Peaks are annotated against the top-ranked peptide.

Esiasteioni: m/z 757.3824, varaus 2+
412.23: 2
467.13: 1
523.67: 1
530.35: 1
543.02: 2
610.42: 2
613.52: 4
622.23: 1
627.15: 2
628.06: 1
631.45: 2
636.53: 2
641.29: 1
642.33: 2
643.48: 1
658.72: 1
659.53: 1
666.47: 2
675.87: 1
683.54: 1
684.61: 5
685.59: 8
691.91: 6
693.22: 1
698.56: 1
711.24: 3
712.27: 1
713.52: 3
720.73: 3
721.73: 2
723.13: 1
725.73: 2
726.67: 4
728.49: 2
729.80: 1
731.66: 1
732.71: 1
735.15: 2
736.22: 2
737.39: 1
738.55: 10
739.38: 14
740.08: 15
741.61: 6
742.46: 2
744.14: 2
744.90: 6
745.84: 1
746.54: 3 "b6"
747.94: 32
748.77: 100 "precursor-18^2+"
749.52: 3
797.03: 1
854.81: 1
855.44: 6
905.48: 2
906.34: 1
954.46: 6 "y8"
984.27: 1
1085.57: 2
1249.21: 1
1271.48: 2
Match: QNWMVSHTYLTK[Label:13C(6)] 0.99
PTMs: a heavy SILAC label on K12
Formula: C62[13C]6H102N18O19S
Monoisotopic mass: 1512.7491 Da
Intensity explained: 36%
Cleavages seen: 2 of 11
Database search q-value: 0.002
Protein match: N-terminal acetyltransferase B complex subunit MDM20 (MDM20, Q12387)
Location: 698-709
Protein's organism: Saccharomyces cerevisiae
Order taken from the database: Q1-M4, V5-S6, H7-K12

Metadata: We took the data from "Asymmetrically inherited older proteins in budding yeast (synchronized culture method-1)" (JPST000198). The specimen is from Saccharomyces cerevisiae. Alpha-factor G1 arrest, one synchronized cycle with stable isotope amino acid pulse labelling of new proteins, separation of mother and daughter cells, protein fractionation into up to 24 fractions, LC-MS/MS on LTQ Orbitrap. Sample details: material: daughter cells; treatment: alpha-factor synchronization; time: one cell cycle after G1 release; fraction: fraction 21. Digestion protease: trypsin. Mass spectrometer: LTQ Orbitrap. The fragment scans are low resolution (about ±0.5 m/z).